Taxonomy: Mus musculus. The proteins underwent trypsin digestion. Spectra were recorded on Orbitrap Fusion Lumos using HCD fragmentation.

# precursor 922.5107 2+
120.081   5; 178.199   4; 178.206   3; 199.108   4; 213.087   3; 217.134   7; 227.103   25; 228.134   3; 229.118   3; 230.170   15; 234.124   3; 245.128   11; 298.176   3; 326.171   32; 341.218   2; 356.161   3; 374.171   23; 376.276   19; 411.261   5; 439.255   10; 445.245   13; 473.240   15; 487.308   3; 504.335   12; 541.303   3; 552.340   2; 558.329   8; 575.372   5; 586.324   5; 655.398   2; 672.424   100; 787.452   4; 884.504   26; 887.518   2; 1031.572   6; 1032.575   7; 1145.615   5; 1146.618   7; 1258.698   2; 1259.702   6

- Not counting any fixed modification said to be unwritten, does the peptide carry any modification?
  Yes. Mods: a TMT 6/10/11-plex tag on K14.

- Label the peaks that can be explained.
  y1+ (376.28), y2+ (504.34), y3+ (575.37), y4+ (672.42), y5+ (787.45), y6+ (884.50), y7+ (1031.57), y8+ (1145.62), y9+ (1258.70), b2+ (245.13), b3+ (374.17), b4+ (473.24), b5+ (586.32), y2-NH3+ (487.31), y4-NH3+ (655.40), b3-H2O+ (356.16), a2+ (217.13), a4+ (445.25), a5+ (558.33), int. PE-CO (199.11), int. PD (213.09), int. PE (227.10), int. IN (228.13), int. EV (229.12), int. PEV (326.17), int. IIN (341.22), int. PEVI (439.26), int. PEVII (552.34), immonium F (120.08), cleaved tag (230.17), y7+ iso1 (1032.58), y8+ iso1 (1146.62)

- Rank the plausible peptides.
  1) FPEVIINFPDPAQK[+229.1629] (confidence 99%)

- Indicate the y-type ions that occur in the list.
  y1, y2, y3, y4, y5, y6, y7, y8 and y9.

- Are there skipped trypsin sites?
  No missed sites.

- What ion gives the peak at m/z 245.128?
  The signal at m/z 245.128 corresponds to b2+, namely the first 2 residues (FP), charge 1+.